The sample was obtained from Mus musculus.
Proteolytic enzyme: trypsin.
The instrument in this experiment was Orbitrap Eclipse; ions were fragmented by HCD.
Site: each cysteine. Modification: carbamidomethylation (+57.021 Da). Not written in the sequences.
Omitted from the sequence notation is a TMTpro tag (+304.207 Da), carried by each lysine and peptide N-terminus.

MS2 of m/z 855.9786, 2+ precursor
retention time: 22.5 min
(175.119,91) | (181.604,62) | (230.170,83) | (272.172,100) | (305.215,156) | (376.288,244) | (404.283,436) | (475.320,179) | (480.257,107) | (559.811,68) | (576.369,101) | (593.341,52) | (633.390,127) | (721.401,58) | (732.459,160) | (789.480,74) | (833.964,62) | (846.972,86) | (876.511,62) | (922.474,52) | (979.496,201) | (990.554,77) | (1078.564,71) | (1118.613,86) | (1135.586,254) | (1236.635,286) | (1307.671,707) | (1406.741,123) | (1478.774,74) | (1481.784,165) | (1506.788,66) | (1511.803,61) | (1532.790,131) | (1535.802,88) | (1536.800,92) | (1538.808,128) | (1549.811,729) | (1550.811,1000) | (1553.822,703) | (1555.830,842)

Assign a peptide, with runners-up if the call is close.
VATGVGSNQITFGR, secure

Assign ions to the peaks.
175.12 (y1), 480.26 (y4), 593.34 (y5), 721.40 (y6), 922.47 (y8), 979.50 (y9), 1078.56 (y10), 1135.59 (y11), 1236.64 (y12), 1307.67 (y13), 404.28 (b1), 475.32 (b2), 576.37 (b3), 633.39 (b4), 732.46 (b5), 789.48 (b6), 876.51 (b7), 990.55 (b8), 1118.61 (b9), 376.29 (a1), 846.97 (precursor-H2O++), 305.22 (intact tag)